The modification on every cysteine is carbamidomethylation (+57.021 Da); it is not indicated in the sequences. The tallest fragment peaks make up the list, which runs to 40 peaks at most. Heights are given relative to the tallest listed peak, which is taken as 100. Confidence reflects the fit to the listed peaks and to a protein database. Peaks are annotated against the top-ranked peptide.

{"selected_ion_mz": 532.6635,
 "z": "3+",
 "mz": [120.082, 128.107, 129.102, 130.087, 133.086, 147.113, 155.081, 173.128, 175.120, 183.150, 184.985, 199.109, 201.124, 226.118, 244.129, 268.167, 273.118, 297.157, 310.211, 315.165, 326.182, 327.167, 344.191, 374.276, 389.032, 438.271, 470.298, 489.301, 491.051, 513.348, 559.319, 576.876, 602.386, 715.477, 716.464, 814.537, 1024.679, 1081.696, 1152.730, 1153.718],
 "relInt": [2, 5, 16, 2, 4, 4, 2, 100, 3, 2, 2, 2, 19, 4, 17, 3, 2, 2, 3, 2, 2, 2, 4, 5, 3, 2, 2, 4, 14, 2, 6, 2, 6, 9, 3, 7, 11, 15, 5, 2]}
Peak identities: 147.113 y1 +K; 374.276 y3 +KV; 489.301 y4 +D; 602.386 y5 +L; 715.477 y6 +I; 814.537 y7 +V; 1024.679 y9 +PL; 1081.696 y10 +G; 1152.730 y11 +A; 576.876 y11 2+; 201.124 b2 +TV; 129.102 y1-H2O; 130.087 y1-NH3; 327.167 b4-H2O; 173.128 a2; 155.081 int. GP; 226.118 int. AGP; 244.129 int. DK; 268.167 int. GPL; 310.211 int. PLV; 315.165 int. SGVA; 470.298 int. ILDK
Leading candidate: TVSGVAGPLVILDKVK
Conf.: 99%
PTMs: none | Calculated mass: 1594.9658 Da | Precursor error: +1.8 ppm | Matched intensity: 80% | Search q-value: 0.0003 | Residues the ladder does not order: T1-V2, S3-V5, P8-L9, K14-V15

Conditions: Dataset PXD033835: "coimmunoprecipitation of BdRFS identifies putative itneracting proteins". Species of origin: Brachypodium distachyon. Conditions of this sample: material: leaf; health: healthy; extract: co-immunoprecipitation eluate, in-gel trypsin digest. The protein sample was treated with trypsin for digestion. Mass spectrometer: Q Exactive HF. Multiply charged fragments may be listed at their singly charged m/z, since the data were charge-deconvoluted.